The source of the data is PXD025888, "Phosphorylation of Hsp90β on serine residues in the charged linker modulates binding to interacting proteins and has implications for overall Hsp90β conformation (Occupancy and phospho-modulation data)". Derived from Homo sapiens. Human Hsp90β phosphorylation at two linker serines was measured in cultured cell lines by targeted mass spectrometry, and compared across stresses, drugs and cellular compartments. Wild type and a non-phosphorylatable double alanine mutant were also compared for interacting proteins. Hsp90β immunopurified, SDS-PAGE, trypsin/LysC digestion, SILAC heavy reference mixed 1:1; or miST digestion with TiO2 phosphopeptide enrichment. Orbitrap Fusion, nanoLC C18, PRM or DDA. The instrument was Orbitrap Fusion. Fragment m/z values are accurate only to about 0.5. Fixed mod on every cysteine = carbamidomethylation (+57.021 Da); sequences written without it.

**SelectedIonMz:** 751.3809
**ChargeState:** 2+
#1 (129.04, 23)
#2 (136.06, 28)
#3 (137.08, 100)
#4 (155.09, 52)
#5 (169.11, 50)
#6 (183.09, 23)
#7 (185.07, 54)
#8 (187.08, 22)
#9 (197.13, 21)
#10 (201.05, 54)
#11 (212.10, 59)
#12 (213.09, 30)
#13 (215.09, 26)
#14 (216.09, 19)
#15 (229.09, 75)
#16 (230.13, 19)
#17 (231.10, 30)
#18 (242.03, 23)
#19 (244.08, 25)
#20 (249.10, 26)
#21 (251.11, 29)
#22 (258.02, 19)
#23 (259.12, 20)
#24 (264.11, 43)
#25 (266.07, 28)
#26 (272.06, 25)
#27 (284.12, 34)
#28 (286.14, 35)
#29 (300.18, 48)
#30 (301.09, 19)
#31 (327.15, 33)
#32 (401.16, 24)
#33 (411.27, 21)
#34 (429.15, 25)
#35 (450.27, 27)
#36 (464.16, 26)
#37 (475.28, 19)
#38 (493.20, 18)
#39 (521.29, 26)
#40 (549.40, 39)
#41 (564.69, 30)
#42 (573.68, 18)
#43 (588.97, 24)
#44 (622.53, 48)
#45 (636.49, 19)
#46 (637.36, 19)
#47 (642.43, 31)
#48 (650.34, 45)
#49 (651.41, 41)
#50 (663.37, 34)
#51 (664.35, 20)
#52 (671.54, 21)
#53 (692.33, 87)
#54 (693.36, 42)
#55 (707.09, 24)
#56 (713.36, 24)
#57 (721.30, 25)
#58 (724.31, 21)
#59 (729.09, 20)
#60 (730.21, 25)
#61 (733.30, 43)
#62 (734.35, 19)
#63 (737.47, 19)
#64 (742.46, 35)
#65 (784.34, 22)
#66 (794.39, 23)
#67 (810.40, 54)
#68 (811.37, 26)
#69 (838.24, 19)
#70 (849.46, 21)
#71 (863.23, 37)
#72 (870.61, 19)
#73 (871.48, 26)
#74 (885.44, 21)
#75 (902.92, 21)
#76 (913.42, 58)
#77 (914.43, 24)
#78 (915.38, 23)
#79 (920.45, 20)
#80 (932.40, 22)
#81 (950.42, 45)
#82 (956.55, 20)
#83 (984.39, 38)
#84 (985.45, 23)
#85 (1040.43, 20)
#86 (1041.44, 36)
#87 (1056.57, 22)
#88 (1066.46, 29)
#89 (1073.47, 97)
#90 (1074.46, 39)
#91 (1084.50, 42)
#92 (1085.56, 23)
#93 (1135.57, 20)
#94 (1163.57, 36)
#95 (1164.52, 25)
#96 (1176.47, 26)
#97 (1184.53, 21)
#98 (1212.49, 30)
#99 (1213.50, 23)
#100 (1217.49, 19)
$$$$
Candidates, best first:
- LDAEPR(+10)PPPTQEAA [0.99]
Monoisotopic mass: 1500.7448 Da
Precursor error: +1.6 ppm
Intensity explained: 26%
Order not shown by the fragments: L1-D2, P5-R6, P8-T10, E12-A14
Fragment assignments:
y10	1073.47
b6	692.33
b2	229.09
y8	810.40
a2	201.05
b3	300.18
b6 13C	693.36
b10	1084.50
y10 13C	1074.46
parent-18^2+	742.46
b11	1212.49
b10-18	1066.46
y8 13C	811.37
a3 or y3-18	272.06
b4	429.15
y7	713.36
a4 or y4-17	401.16
b10 13C	1085.56
b11 13C	1213.50
a10 or y10-17	1056.57